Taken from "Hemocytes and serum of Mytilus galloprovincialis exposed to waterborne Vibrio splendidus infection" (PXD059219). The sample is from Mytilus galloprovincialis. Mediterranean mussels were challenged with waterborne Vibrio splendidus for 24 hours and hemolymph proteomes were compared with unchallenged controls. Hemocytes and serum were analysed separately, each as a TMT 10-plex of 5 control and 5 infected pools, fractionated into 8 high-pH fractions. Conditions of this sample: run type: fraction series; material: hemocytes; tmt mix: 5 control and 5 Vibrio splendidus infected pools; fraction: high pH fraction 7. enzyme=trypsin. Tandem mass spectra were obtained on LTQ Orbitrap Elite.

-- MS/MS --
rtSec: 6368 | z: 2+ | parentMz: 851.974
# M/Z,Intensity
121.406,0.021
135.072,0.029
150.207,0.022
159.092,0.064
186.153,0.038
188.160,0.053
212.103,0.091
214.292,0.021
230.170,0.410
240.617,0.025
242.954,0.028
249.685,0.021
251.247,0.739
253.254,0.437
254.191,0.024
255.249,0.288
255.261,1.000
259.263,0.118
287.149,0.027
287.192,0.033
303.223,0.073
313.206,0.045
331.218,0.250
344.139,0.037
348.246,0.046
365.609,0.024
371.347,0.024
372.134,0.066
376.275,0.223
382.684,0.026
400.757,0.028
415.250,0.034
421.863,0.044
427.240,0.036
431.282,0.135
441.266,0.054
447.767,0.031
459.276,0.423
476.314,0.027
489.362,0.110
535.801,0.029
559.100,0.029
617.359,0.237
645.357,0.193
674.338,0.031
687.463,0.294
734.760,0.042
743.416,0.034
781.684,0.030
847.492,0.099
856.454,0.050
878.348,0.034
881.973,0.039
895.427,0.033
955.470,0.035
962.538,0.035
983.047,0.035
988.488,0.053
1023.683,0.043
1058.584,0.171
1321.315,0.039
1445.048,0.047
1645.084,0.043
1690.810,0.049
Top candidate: [+229.1629]-TQWPNC[+57.0215]PTIK[+229.1629]
Probability: 0.99
PTMs: a TMT 6/10/11-plex tag on the N-terminus, carbamidomethylation on C6 and a TMT 6/10/11-plex tag on K10; Formula: C71[13C]8H125N17[15N]2O20S; Calculated monoisotopic mass: 1701.9278 Da; Explained intensity: 42%; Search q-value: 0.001; From protein: Cathepsin B-like cysteine proteinase (MGAL_10B076451, A0A8B6DHE3); Organism: Mytilus galloprovincialis; Neutral mass: 1701.933 Da; Stretches of unproven order: P4-N5, P7-T8
Peak labels: 159.092 (W immonium); 230.170 (whole tag); 303.223 (a1); 331.218 (b1); 372.134 (int. PNC[+57.0215]); 376.275 (y1); 415.250 (y5-H2O++); 431.282 (a2); 441.266 (b2-H2O); 459.276 (b2); 489.362 (y2); 617.359 (a3); 645.357 (b3); 687.463 (y4); 847.492 (y5); 856.454 (b5); 1058.584 (y7)